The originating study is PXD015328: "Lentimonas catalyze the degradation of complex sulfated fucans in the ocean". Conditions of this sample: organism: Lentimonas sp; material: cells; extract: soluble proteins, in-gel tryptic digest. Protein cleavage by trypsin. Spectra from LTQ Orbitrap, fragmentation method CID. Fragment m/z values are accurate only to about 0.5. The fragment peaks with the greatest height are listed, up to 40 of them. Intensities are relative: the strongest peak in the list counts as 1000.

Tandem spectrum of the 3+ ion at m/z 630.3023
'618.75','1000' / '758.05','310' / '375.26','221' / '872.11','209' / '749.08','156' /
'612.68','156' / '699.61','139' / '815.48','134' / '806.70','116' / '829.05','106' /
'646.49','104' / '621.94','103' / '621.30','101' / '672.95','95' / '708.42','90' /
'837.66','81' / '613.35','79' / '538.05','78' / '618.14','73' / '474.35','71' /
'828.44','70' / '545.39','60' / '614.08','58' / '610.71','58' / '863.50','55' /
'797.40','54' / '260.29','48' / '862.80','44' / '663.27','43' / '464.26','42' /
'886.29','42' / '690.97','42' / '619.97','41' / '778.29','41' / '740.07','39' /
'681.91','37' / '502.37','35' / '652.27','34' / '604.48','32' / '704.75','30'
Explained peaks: 260.29 (y2); 375.26 (y3); 464.26 (b4); 474.35 (y4); 502.37 (y9++); 538.05 (y10++); 545.39 (y5); 613.35 (b11-H2O++); 646.49 (y6); 652.27 (b6); 672.95 (b12++); 699.61 (b13-H2O++); 708.42 (b13++); 749.08 (b14-H2O++); 758.05 (b14++); 797.40 (b7-H2O); 815.48 (b7 or b15++); 837.66 (y15++); 872.11 (b16++)
Best match: SQTFSTYADNQTAVDIK
Confidence in the match: firm
Mods: none | Formula: C81H125N21O31 | Theoretical neutral mass: 1887.8850 Da | Precursor error: +0.0 ppm | Matched intensity: 47% | Bond coverage: 11 of 16 | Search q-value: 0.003 | Precursor neutral mass: 1887.885 Da